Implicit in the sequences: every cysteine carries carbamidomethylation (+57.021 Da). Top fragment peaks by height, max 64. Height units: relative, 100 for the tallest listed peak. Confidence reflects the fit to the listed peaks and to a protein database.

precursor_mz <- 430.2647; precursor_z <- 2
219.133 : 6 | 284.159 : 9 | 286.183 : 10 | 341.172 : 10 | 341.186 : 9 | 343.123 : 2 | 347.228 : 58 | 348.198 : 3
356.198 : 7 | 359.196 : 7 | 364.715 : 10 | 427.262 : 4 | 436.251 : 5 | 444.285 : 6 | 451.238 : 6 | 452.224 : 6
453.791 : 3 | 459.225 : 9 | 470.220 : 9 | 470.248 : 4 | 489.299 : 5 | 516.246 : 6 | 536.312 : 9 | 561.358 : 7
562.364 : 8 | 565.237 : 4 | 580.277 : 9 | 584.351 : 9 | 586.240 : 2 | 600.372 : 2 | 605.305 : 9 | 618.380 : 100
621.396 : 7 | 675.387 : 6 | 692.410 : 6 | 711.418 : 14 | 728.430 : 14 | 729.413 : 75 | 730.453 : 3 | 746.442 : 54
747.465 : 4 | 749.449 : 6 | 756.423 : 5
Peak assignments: 618.38 = y6, 729.41 = y7-NH3, 347.23 = y3, 746.44 = y7, 728.43 = y7-H2O, 364.72 = y7-H2O++, 561.36 = y5, 600.37 = y6-H2O
Ranking:
* IQGTLSLK | high
Formula: C38H70N10O12
Theoretical neutral mass: 858.5175 Da
Precursor mass error: -3.0 ppm
Intensity explained: 59%
Bonds covered: 4 of 7
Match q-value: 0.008
Protein match: Lipid/polyisoprenoid-binding YceI-like domain-containing protein (SAMN05444388_101125, A0A1M5FVG6)
Measured neutral mass: 858.515 Da
Residues whose order the peaks leave open: T4-L5, S6-K8

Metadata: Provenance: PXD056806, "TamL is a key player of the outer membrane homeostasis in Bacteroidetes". This sample is of Flavobacterium johnsoniae origin. Recorded for this sample: medium: CYE medium. The protease here was trypsin. Mass spectrometer used: timsTOF Pro.